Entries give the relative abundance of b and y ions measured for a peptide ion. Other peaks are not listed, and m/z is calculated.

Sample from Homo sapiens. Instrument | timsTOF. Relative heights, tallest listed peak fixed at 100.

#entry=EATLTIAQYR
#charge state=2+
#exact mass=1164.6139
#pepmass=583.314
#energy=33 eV
    302.1347 = 38 [b3]
    338.1823 = 16 [y2]
    415.2187 = 18 [b4]
    466.2408 = 28 [y3]
    516.2664 = 15 [b5]
    537.2780 = 37 [y4]
    650.3621 = 61 [y5]
    751.4097 = 100 [y6]
    864.4938 = 45 [y7]
    965.5414 = 17 [y8]
    991.5095 = 10 [b9]
    1036.5786 = 12 [y9]

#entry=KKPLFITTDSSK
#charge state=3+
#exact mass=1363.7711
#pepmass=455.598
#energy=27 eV
    234.1448 = 44 [y2]
    257.1972 = 32 [b2]
    321.1768 = 52 [y3]
    436.2038 = 23 [y4]
    467.3340 = 85 [b4]
    537.2515 = 25 [y5]
    614.4025 = 56 [b5]
    638.2991 = 100 [y6]
    727.4865 = 28 [b6]
    751.3832 = 78 [y7]
    1044.6088 = 12 [b9]

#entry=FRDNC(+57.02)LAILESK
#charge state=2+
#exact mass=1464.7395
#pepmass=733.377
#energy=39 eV
    304.1768 = 70 [b2]
    363.1874 = 37 [y3]
    476.2715 = 33 [y4]
    533.2466 = 58 [b4]
    589.3555 = 50 [y5]
    693.2773 = 17 [b5]
    806.3614 = 53 [b6]
    877.3985 = 50 [b7]
    990.4825 = 48 [b8]
    1232.6093 = 100 [b10]

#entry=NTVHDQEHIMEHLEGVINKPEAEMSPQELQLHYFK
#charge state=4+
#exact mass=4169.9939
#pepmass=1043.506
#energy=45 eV
    452.2252 = 32 [b4]
    567.2521 = 61 [b5]
    594.3035 = 40 [y4]
    603.2720 = 97 [b10++]
    651.8457 = 53 [y10++]
    667.7933 = 19 [b11++]
    736.3228 = 30 [b12++]
    792.8648 = 59 [b13++]
    835.4461 = 18 [y6]
    857.3861 = 35 [b14++]
    948.5302 = 61 [y7]
    973.9695 = 37 [y16++]
    1048.9945 = 100 [b18++]
    1113.0420 = 40 [b19++]
    1205.6313 = 27 [y9]
    1294.1467 = 37 [y22++]
    1302.6841 = 25 [y10]
    1350.6887 = 17 [y23++]

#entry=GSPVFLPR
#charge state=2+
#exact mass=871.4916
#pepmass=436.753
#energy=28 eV
    272.1717 = 21 [y2]
    341.1819 = 38 [b4]
    385.2558 = 27 [y3]
    488.2504 = 35 [b5]
    532.3242 = 100 [y4]
    631.3926 = 50 [y5]
    728.4454 = 25 [y6]

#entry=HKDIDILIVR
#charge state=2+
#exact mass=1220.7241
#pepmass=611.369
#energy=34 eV
    266.1612 = 74 [b2]
    381.1881 = 51 [b3]
    387.2714 = 22 [y3]
    494.2722 = 31 [b4]
    500.3555 = 59 [y4]
    609.2991 = 48 [b5]
    613.4396 = 26 [y5]
    722.3832 = 51 [b6]
    728.4665 = 72 [y6]
    835.4672 = 41 [b7]
    841.5505 = 33 [y7]
    948.5513 = 51 [b8]
    956.5775 = 100 [y8]
    1084.6725 = 46 [y9]

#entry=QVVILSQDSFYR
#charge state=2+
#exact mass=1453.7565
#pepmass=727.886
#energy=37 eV
    327.2027 = 52 [b3]
    440.2867 = 33 [b4]
    485.2507 = 27 [y3]
    553.3708 = 23 [b5]
    572.2827 = 28 [y4]
    687.3097 = 37 [y5]
    815.3682 = 43 [y6]
    902.4003 = 100 [y7]
    1015.4843 = 50 [y8]
    1128.5684 = 56 [y9]
    1227.6368 = 34 [y10]

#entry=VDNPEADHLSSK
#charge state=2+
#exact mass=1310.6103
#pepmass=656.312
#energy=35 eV
    329.1456 = 42 [b3]
    426.1983 = 13 [b4]
    555.2409 = 35 [b5]
    571.3198 = 64 [y5]
    686.3468 = 41 [y6]
    757.3839 = 38 [y7]
    983.4792 = 100 [y9]
    991.4479 = 22 [b9]
    1078.4800 = 39 [b10]

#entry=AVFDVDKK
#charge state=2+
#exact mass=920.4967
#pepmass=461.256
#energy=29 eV
    275.2078 = 48 [y2]
    390.2347 = 31 [y3]
    489.3031 = 19 [y4]
    604.3301 = 76 [y5]
    751.3985 = 100 [y6]
    850.4669 = 11 [y7]

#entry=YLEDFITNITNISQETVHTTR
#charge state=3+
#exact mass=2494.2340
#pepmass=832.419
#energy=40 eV
    277.1547 = 53 [b2]
    377.2143 = 24 [y3]
    406.1973 = 38 [b3]
    514.2732 = 28 [y4]
    521.2242 = 54 [b4]
    529.7649 = 73 [y9++]
    613.3416 = 27 [y5]
    643.3284 = 31 [y11++]
    668.2926 = 79 [b5]
    693.8522 = 67 [y12++]
    714.3893 = 34 [y6]
    750.3943 = 57 [y13++]
    781.3767 = 25 [b6]
    807.4157 = 21 [y14++]
    843.4319 = 33 [y7]
    857.9396 = 41 [y15++]
    882.4244 = 100 [b7]
    914.4816 = 47 [y16++]
    971.4905 = 35 [y8]
    988.0158 = 33 [y17++]
    1045.5293 = 34 [y18++]
    1058.5225 = 62 [y9]
    1109.5514 = 42 [b9]
    1110.0505 = 71 [y19++]
    1110.5446 = 46 [b19++]
    1166.5927 = 21 [y20++]
    1171.6066 = 10 [y10]
    1285.6495 = 37 [y11]
    1386.6971 = 34 [y12]
    1499.7812 = 7 [y13]

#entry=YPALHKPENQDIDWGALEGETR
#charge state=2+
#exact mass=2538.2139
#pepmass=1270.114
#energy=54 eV
    462.2307 = 47 [y4]
    582.3035 = 34 [b5]
    704.3574 = 100 [y6]
    710.3984 = 23 [b6]
    1018.4952 = 39 [y9]

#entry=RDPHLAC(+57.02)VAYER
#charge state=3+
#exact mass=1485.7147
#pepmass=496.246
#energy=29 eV
    253.6271 = 11 [b4++]
    272.1353 = 29 [b2]
    304.1616 = 11 [y2]
    310.1692 = 16 [b5++]
    345.6877 = 22 [b6++]
    369.1881 = 8 [b3]
    399.1842 = 14 [y6++]
    425.7031 = 35 [b7++]
    467.2249 = 27 [y3]
    475.2373 = 8 [b8++]
    491.2448 = 7 [y8++]
    506.2470 = 100 [b4]
    510.7558 = 12 [b9++]
    538.2620 = 31 [y4]
    559.7742 = 17 [y9++]
    592.2875 = 10 [b10++]
    608.3006 = 16 [y10++]
    619.3311 = 13 [b5]
    637.3304 = 32 [y5]
    690.3682 = 16 [b6]
    797.3610 = 31 [y6]
    850.3988 = 11 [b7]
    868.3982 = 87 [y7]
    981.4822 = 19 [y8]
    1020.5043 = 9 [b9]
    1118.5411 = 6 [y9]

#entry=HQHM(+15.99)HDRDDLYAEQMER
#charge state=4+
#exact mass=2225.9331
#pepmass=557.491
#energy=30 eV
    304.1616 = 40 [y2]
    435.2020 = 54 [y3]
    550.2191 = 21 [b4]
    563.2606 = 58 [y4]
    594.7336 = 40 [b9++]
    651.2756 = 100 [b10++]
    692.3032 = 25 [y5]
    713.3250 = 5 [y11++]
    732.8073 = 32 [b11++]
    763.3403 = 39 [y6]
    768.3259 = 25 [b12++]
    802.3049 = 17 [b6]
    926.4036 = 4 [y7]
    1039.4877 = 22 [y8]